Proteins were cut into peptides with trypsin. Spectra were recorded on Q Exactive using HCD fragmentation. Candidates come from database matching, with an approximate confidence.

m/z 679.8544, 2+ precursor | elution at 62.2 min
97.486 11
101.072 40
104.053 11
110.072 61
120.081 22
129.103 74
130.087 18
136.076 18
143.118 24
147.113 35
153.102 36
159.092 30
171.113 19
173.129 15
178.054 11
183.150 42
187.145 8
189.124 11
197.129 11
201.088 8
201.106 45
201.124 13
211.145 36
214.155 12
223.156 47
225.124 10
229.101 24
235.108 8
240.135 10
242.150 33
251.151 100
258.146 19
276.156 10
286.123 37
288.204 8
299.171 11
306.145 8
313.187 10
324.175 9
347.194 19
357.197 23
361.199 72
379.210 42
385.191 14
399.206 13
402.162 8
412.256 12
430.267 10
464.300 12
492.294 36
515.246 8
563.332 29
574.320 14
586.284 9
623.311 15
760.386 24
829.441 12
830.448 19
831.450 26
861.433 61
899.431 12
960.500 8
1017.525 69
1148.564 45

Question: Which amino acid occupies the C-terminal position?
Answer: Lysine, K.

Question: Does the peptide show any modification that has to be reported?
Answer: None to report.

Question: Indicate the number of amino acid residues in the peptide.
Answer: It contains 13 residues.

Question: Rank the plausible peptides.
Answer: LPMGVTGENLAEK, very strong

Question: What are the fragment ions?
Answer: 147.113 -> y1, 276.156 -> y2, 347.194 -> y3, 574.320 -> y5, 760.386 -> y7, 861.433 -> y8, 960.500 -> y9, 1017.525 -> y10, 1148.564 -> y11, 623.311 -> y12++, 211.145 -> b2, 399.206 -> b4, 899.431 -> b9, 129.103 -> y1-H2O, 130.087 -> y1-NH3, 258.146 -> y2-H2O, 324.175 -> b3-H2O, 183.150 -> a2, 286.123 -> PMG internal, 299.171 -> NLA internal, 385.191 -> PMGV internal, 402.162 -> TGEN internal, 104.053 -> imm M

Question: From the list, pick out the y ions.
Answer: y1, y2, y3, y5, y7, y8, y9, y10, y11 and y12.